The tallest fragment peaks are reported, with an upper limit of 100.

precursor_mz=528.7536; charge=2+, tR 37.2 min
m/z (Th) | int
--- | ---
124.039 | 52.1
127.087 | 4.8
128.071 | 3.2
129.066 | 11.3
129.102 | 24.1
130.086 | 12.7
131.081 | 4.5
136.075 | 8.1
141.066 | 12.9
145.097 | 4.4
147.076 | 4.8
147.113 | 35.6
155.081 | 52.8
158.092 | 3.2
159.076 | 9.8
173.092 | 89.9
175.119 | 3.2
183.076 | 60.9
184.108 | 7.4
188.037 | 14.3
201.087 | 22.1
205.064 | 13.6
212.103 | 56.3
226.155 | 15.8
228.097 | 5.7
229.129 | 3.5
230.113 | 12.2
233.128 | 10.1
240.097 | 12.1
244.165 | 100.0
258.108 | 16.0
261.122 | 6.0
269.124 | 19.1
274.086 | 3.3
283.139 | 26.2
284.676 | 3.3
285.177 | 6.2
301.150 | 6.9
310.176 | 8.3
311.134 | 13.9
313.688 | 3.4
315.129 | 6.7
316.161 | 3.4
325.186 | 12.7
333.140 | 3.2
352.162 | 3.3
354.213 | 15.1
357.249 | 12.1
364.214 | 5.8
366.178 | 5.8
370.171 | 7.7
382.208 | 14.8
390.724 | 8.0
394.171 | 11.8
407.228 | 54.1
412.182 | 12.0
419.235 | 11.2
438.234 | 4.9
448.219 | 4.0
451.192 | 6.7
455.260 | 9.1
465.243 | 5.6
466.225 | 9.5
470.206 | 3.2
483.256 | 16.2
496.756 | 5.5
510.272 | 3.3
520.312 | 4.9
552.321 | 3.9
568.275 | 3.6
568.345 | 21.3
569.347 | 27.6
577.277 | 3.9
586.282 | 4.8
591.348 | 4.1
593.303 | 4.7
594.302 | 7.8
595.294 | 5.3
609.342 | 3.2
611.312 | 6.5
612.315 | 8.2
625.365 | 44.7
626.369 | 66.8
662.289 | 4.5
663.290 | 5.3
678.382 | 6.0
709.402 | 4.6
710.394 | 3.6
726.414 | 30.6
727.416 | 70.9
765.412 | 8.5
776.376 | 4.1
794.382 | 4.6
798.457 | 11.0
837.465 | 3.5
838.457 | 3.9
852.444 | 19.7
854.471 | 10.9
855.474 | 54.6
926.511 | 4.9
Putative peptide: GM[Oxidation]SSSALPYK
Match confidence: fairly high
Also possible: none found
Chemical formula: C45H73N11O16S | Calculated mass: 1055.4957 Da | Precursor mass error: -2.9 ppm | Backbone bonds with an ion: 8 of 9 | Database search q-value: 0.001
Matched peaks: 129.102 is y1-18; 130.086 is y1-17; 136.075 is immonium Y; 141.066 is b2-64; 147.113 is y1; 205.064 is b2; 228.097 is b3-64; 274.086 is b3-18; 310.176 is y2; 315.129 is b4-64; 407.228 is y3; 496.756 is precursor-64^2+; 520.312 is y4; 586.282 is b7-64; 591.348 is y5; 678.382 is y6; 765.412 is y7; 852.444 is y8
Probably co-isolated: EAGATGPNLPK/2 at m/z 527.78, with 201.087 is b2; 244.165 is y2; 258.108 is b3; 357.249 is y3; 568.345 is y5; 625.365 is y6; 726.414 is y7; 854.471 is y9

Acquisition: The biological source of the sample is Marchantia polymorpha. Protease used: trypsin. Spectra were recorded on Orbitrap Exploris 480 using HCD fragmentation.